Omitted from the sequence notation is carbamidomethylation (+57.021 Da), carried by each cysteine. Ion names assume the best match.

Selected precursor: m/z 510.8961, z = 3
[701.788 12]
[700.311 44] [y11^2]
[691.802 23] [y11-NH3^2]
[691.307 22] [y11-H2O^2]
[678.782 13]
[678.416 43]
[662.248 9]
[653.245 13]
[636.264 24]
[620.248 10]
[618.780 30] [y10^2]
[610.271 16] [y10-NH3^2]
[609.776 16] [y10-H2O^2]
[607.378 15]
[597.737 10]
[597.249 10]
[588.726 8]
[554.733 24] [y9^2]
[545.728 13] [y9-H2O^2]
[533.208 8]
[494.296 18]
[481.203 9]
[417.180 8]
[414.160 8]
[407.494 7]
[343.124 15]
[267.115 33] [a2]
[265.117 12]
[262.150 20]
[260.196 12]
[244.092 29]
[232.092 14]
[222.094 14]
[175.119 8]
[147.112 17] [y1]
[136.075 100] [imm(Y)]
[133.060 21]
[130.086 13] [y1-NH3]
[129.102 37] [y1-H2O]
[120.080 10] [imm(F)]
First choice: MYKEEGLNAFYK with a potassium ion in place of a proton (+37.956 Da) (unlocalised) (prob. 40%)

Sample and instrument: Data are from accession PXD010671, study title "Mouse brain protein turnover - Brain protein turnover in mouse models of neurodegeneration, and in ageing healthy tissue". Sample origin: Mus musculus. Conditions of this sample: medium: heavy lysine (13C6-lysine) diet. Digestion enzyme: trypsin. These are HCD spectra acquired on Q Exactive.